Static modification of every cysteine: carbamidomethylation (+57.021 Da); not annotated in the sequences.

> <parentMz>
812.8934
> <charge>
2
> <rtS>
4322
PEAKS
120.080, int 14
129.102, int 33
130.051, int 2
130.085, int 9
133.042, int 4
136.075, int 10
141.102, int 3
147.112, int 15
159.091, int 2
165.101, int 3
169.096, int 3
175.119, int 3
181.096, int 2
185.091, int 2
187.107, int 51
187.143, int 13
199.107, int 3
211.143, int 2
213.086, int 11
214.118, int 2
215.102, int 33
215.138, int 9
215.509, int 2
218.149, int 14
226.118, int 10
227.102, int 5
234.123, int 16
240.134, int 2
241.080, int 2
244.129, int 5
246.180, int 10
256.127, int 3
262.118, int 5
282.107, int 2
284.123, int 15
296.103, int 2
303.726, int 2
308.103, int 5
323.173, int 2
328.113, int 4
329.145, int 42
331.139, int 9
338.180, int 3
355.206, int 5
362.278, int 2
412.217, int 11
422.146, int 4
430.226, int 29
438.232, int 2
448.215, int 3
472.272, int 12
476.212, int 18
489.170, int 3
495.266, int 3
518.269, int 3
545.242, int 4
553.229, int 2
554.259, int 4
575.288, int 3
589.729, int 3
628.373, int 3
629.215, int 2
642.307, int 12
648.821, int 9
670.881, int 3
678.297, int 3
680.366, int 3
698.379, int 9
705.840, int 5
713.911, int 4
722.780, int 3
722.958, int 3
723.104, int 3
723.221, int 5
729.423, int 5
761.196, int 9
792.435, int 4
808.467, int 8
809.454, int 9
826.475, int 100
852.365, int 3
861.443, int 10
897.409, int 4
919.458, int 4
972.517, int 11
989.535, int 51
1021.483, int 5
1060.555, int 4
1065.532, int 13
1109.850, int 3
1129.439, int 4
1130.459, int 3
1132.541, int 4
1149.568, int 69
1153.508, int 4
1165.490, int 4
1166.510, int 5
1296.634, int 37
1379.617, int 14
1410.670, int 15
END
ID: DVNFCYPTRPEVK
Estimated probability: 0.99
Modified residues: only the fixed ones
Matched intensity: 66%
Backbone bonds with an ion: 10 of 12
Residues the ladder does not order: D1-V2, P10-E11
Peak labels: 120.080: imm(F); 129.102: y1-H2O; 130.085: y1-NH3; 133.042: imm(C(cam)); 136.075: imm(Y); 147.112: y1; 181.096: internal PT-H2O; 187.107: a2; 199.107: internal PT; 214.118: internal VN; 215.102: b2; 227.102: internal PE; 234.123: internal NF-CO; 246.180: y2; 262.118: internal NF; 308.103: internal FC; 329.145: b3; 355.206: internal PTR; 422.146: internal NFC; 448.215: a4; 472.272: y4; 476.212: b4; 495.266: y8++; 518.269: internal YPTR; 575.288: y9++; 628.373: y5; 648.821: y10++; 680.366: internal PTRPEV; 705.840: y11++; 729.423: y6; 808.467: y7-H2O; 809.454: y7-NH3; 826.475: y7; 972.517: y8-NH3; 989.535: y8; 1132.541: y9-NH3; 1149.568: y9; 1153.508: b9; 1296.634: y10; 1410.670: y11

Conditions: Material from Mytilus edulis was analysed. The sample: material: digestive gland mitochondria; extract: phosphoprotein enrichment; treatment: hypoxia-reoxygenation (10 min anoxia, 15 min reoxygenation). The digesting enzyme was trypsin. Mass spectrometer used: Q Exactive.